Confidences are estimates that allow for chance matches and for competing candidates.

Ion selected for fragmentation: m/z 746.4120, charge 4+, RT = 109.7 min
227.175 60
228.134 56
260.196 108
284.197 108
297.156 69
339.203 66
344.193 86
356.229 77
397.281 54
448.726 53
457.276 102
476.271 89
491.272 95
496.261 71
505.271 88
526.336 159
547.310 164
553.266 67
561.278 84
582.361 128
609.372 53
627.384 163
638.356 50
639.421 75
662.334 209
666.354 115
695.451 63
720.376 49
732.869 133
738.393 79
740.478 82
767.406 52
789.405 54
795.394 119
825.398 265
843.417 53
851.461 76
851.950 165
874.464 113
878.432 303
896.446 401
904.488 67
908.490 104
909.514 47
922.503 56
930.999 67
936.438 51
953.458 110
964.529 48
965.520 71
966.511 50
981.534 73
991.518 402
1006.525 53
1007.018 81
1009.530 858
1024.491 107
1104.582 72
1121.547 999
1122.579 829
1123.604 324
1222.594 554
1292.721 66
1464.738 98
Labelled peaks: 260.20 (y2); 284.20 (int. ILG); 297.16 (int. PAQ); 397.28 (int. ILGL); 476.27 (y4); 547.31 (y5); 561.28 (y10++); 662.33 (y6); 825.40 (y7); 908.49 (b26+++); 936.44 (y8-NH3); 953.46 (y8); 1006.53 (b10-H2O); 1024.49 (y9); 1121.55 (y10); 1123.60 (b11); 1222.59 (y11)
Match: KSALSGHLETVILGLLKTPAQYDASELK
Match confidence: fairly confident, 90%
Formula: C134H224N34O42; Precursor error: -8.3 ppm; Backbone bonds with an ion: 10 of 27

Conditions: organism=Homo sapiens. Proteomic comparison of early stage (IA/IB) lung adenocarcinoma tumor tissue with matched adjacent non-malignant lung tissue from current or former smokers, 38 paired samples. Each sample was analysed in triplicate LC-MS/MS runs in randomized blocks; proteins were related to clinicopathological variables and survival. Sample details: material: lung tissue; clinical group: lung adenocarcinoma tumor; method: nanoLC-MS/MS, Q Exactive Plus, data-dependent, label-free. Precursor fragmentation: HCD.